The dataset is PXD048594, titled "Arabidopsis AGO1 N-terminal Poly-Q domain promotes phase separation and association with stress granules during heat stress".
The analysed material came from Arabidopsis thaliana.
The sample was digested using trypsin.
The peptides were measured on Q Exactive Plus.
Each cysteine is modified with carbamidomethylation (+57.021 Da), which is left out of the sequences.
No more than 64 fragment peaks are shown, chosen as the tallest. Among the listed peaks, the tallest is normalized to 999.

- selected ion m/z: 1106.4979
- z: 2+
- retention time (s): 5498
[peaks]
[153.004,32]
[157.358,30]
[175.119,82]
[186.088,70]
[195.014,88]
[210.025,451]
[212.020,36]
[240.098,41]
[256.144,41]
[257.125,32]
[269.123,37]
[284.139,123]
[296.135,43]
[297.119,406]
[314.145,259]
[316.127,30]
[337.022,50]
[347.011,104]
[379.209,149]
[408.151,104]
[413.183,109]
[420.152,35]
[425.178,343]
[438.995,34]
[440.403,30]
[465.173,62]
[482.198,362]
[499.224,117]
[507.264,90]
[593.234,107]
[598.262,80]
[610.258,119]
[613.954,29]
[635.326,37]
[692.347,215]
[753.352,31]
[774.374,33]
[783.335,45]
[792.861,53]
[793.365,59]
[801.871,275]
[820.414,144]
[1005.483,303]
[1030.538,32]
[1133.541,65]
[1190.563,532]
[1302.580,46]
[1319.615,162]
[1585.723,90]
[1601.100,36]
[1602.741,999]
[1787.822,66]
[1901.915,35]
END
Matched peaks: y1 +R = 175.12, y3 +GF = 379.21, y4 +Q = 507.26, y5 +Q = 635.33, y6 +G = 692.35, y7 +Q = 820.41, y9 +GQ = 1005.48, y10 +Q = 1133.54, y11 +G = 1190.56, y12 +E = 1319.62, y13(2+) +W = 753.35, y14 +P = 1602.74, y14(2+) = 801.87, y16 +GQ = 1787.82, b3 +(pyro)-QGQ = 297.12, b4 +Q = 425.18, b5 +G = 482.20, b6 +Q = 610.26, y12-17 = 1302.58, y14-17 = 1585.72, y14-18(2+) = 792.86, y14-17(2+) = 793.37, b4-17 = 408.15, b5-17 = 465.17, b6-17 = 593.23, a3 = 269.12, internal GQ = 186.09, internal PW-28 = 256.14, internal QQ = 257.13, internal PW = 284.14, internal GQQ = 314.15, internal WE = 316.13, internal PWE = 413.18, internal PWEGQ = 598.26
Sequence: (pyro)-QGQQGQPWEGQGQQGQQGFR (confident)
Precursor mass error: -1.3 ppm
Intensity explained: 81%
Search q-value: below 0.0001
Precursor neutral mass: 2210.981 Da
Residues whose order the peaks leave open: Q1-Q3, G12-Q13, G18-F19